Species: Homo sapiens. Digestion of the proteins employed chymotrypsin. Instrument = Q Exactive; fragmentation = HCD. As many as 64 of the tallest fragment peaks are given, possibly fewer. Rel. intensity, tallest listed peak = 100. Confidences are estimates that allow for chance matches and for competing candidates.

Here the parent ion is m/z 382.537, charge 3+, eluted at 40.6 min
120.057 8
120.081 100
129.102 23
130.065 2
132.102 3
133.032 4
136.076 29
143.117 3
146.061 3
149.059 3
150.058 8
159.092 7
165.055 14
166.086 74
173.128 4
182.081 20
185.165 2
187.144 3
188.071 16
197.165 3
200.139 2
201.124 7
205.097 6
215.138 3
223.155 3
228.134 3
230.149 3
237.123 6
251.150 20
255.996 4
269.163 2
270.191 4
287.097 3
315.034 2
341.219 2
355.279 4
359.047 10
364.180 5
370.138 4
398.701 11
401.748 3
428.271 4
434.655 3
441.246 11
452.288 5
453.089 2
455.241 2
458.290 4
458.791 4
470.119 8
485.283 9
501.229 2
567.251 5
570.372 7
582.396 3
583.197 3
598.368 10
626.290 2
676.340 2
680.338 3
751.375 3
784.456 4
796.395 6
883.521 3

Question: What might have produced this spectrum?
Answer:
1) TKN[Deamidated]GHSLGIAF: 0.90

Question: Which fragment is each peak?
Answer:
ion	m/z
imm(F)	120.081
y1+	166.086
b2+	230.149
y2+	237.123
b8++	398.701
b9++	455.241
b6+	626.290
b8+	796.395